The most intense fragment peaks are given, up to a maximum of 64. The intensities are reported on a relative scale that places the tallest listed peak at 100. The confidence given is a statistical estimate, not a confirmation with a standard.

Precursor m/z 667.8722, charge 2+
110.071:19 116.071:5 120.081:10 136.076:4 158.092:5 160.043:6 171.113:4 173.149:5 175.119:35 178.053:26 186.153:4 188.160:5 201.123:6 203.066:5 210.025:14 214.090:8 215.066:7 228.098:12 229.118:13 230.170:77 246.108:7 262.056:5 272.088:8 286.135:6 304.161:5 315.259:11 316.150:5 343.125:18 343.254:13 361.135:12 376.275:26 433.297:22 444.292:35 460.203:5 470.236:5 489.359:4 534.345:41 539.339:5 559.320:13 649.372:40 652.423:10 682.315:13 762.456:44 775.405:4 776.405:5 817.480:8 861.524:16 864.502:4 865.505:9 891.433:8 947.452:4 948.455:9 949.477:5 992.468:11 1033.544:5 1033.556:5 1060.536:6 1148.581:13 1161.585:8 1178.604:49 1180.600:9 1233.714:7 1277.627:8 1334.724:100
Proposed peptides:
  LDSSAVLDTGK(+229.16), probability 99%
Molecular formula: C54[13C]4H100N13[15N]O21
Bond coverage: 8 of 10
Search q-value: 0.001
Species: Homo sapiens
Measured neutral mass: 1333.730 Da
Order not shown by the fragments: L1-D2, S4-A5
Annotated peaks:
- 201.123: a2
- 228.098: internal SSA-H2O
- 229.118: b2
- 230.170: tag ion
- 246.108: internal SSA
- 316.150: b3
- 361.135: internal DSSA
- 376.275: y1
- 433.297: y2
- 534.345: y3
- 649.372: y4
- 762.456: y5
- 861.524: y6

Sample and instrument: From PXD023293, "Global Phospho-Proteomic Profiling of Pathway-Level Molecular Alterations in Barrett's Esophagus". The specimen is from Homo sapiens. Enzyme used for proteolysis: trypsin. Which instrument? Q Exactive HF-X. These are deconvoluted peaks, so an ion of higher charge, the precursor included, can appear at its 1+ m/z.